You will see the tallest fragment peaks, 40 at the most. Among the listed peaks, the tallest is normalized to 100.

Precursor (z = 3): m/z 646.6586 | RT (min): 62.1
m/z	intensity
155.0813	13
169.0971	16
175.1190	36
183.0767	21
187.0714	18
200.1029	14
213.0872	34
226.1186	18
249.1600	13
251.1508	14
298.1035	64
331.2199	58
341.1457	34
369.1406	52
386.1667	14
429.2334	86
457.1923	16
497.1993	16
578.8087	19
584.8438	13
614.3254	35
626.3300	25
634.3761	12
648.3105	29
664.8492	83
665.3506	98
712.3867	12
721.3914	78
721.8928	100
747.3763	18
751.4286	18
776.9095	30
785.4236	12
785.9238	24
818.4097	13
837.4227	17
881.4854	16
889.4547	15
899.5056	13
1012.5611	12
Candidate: (-17.03)-QADAQLTAALDSGLGPDRR (confident, 99%)
Modifications: cyclisation to pyroglutamate on the N-terminus | Calculated mass: 1936.9603 Da | Precursor mass error: -3.2 ppm | Share of listed intensity explained: 76% | Bonds covered: 10 of 18 | Taxon: Mycobacterium tuberculosis | Neutral mass: 1936.954 Da | Residues whose order the peaks leave open: Q1-A2, A9-D11, S12-D17
Ion assignments: 175.1190 -> y1, 331.2199 -> y2, 429.2334 -> y8++, 578.8087 -> y11++, 614.3254 -> y12++, 664.8492 -> y13++, 721.3914 -> y14++, 785.4236 -> y15++, 183.0767 -> b2, 298.1035 -> b3, 369.1406 -> b4, 497.1993 -> b5, 712.3867 -> y14-H2O++, 776.9095 -> y15-NH3++, 155.0813 -> a2, 341.1457 -> a4, 187.0714 -> int AD, 200.1029 -> int AQ, 213.0872 -> int PD, 386.1667 -> int ADAQ, 665.3506 -> y13++ 13C, 721.8928 -> y14++ 13C

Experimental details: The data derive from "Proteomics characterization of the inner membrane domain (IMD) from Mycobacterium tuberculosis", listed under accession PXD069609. Sample origin: Mycobacterium tuberculosis TBR27. Enzyme: trypsin. Run on Q Exactive.